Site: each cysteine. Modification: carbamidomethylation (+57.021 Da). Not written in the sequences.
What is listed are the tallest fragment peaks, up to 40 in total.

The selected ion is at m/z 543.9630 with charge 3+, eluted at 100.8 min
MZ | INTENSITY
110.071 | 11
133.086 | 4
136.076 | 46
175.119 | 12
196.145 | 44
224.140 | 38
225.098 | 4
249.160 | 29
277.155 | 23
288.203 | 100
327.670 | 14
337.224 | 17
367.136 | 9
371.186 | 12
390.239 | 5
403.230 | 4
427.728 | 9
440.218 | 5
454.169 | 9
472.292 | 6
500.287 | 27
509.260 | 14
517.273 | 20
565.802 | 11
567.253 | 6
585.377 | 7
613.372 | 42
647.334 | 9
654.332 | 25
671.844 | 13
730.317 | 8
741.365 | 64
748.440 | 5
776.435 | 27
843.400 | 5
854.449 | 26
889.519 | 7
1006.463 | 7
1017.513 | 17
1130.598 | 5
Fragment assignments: nothing assigned
Likeliest peptide: none found

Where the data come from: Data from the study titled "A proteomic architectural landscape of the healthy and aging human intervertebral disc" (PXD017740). The biological material was derived from Homo sapiens. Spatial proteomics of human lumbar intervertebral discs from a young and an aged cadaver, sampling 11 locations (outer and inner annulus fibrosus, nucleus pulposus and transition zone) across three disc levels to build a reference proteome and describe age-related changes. The sample: material: intervertebral disc; extract: 4M guanidine hydrochloride extract, tryptic peptides; fraction: high pH reversed-phase fraction 2. The peptides come from proteins digested with trypsin. The mass spectrometer used was Orbitrap Fusion Lumos, with HCD as the fragmentation method.